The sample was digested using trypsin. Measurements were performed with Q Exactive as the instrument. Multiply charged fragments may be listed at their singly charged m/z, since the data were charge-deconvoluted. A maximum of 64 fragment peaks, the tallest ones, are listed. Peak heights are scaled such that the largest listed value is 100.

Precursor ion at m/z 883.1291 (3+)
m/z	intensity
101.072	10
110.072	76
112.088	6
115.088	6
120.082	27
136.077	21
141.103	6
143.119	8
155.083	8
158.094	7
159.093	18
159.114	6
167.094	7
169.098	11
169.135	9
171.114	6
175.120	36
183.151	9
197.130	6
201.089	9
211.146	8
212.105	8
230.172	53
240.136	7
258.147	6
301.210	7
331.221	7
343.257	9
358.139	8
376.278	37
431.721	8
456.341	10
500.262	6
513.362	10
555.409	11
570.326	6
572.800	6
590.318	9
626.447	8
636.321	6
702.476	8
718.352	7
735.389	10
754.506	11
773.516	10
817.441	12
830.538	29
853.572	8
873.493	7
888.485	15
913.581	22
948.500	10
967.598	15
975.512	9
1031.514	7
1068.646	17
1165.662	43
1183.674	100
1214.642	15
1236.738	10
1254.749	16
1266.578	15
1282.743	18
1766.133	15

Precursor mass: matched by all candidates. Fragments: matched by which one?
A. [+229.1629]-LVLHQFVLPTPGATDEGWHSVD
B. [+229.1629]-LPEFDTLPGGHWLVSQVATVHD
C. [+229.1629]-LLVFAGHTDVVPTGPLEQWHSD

The answer is C, [+229.1629]-LLVFAGHTDVVPTGPLEQWHSD. Looking at matched b and y ions, we get 3 for A, 1 for B and 12 for C.

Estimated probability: 0.99
Fragment ions: 101.072 (imm Q); 110.072 (imm H); 120.082 (imm F); 155.083 (int. GP); 159.093 (imm W); 169.135 (int. VP-CO); 183.151 (int. PL-CO); 197.130 (int. VP); 211.146 (int. PL); 230.172 (intact tag); 343.257 (b1); 358.139 (y3); 456.341 (b2); 555.409 (b3); 702.476 (b4); 773.516 (b5); 830.538 (b6); 967.598 (b7); 1068.646 (b8); 1165.662 (b9-H2O); 1183.674 (b9); 1254.749 (a10); 1266.578 (y11); 1282.743 (b10)